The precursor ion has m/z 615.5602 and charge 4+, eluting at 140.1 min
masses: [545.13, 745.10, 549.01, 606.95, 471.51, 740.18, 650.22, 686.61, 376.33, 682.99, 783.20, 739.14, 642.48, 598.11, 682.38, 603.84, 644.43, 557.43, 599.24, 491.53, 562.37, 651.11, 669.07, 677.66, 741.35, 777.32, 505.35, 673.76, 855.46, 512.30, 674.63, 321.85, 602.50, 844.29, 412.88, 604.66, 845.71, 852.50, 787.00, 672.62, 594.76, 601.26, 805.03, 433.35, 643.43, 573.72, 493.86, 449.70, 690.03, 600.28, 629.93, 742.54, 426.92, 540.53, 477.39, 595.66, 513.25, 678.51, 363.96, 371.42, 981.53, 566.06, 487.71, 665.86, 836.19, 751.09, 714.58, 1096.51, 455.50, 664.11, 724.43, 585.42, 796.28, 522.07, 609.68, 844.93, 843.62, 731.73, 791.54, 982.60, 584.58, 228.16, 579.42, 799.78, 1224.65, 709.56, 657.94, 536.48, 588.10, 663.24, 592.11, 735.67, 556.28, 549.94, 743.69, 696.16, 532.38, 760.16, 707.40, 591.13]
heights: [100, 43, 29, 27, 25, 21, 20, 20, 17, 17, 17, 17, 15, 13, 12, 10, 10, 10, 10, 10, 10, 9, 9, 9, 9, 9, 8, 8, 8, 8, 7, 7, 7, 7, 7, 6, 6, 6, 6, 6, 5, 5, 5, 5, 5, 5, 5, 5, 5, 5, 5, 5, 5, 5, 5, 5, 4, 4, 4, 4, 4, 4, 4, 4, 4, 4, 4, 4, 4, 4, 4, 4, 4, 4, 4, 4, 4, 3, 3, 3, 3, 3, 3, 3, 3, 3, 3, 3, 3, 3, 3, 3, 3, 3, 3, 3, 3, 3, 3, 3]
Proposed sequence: LNFHPDQEDQFFSLVHEK(+229.16)
Certainty: secure, 99%
Runners-up: none close
PTMs: a TMT 6/10/11-plex tag on K18; Bond coverage: 12 of 17; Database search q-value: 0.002; Organism: Homo sapiens; Order taken from the database: F3-H4, P5-Q7, S13-V15
Explained peaks:
228.16: b2
376.33: y1
471.51: y6^2
491.53: b8^2
505.35: y2
512.30: b4
545.13: y7^2
549.01: b9^2
603.84: b10-H2O^2
642.48: y3
643.43: y3 13C
650.22: y14^3
682.38: y9^2
686.61: b11^2
740.18: y10^2
745.10: y16^3
783.20: y17^3
852.50: b7
981.53: b8
1096.51: b9
1224.65: b10

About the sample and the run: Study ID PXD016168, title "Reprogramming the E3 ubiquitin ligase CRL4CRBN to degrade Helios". The origin of the sample is Homo sapiens. Sample conditions: run type: fraction series; strain: Jurkat; material: cells; health: T-cell acute lymphoblastic leukemia cell line; time: 4 hours; tmt channels: vehicle (DMSO) x3, ALV1 1 µM, ALV2 1 µM; fraction: 14. Protease: trypsin. Precursors were fragmented using CID; instrument: Orbitrap Fusion Lumos. MS2 resolution: low (0.5 m/z tolerance).